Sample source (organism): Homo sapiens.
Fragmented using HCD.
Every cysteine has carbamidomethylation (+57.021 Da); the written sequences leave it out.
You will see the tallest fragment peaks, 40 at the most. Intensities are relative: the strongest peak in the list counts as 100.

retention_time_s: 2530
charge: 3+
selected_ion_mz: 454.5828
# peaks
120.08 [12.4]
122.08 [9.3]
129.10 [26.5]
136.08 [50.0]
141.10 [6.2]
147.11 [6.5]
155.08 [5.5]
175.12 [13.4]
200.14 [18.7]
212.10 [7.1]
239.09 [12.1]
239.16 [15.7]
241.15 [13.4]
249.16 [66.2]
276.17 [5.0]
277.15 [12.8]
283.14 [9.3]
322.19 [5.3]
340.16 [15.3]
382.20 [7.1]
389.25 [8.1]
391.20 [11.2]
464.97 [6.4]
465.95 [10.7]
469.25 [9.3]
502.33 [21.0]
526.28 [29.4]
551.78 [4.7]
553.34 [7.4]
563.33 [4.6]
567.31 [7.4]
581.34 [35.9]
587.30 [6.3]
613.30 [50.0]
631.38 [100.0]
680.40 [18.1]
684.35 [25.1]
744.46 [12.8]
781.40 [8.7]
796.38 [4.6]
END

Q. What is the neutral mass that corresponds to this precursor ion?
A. By the relation M = (m/z − 1.00728) × 3, M is 1360.727 Da.

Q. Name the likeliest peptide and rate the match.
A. {"KLPGGAGPASGFFR": "99%"}

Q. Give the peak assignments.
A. y(1) (175.12), y(2) (322.19), y(3) (469.25), y(4) (526.28), y(5) (613.30), y(6) (684.35), y(7) (781.40), y(7)(2+) (391.20), b(7) (581.34), y(7)-18(2+) (382.20), y(12)-18(2+) (551.78), b(7)-18 (563.33), a(7) (553.34), int(PGG) (212.10), int(PGGA) (283.14), int(PGGAG) (340.16), imm. F (120.08)

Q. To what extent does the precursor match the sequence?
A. The deviation from the calculated m/z of 454.5823 is +1.0 ppm.

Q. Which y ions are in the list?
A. y1, y2, y3, y4, y5, y6 and y7.

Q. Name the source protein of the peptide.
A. Rho GTPase-activating protein 19 (ARHGAP19, Q14CB8), residues 86 to 99.

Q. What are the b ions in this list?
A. b7.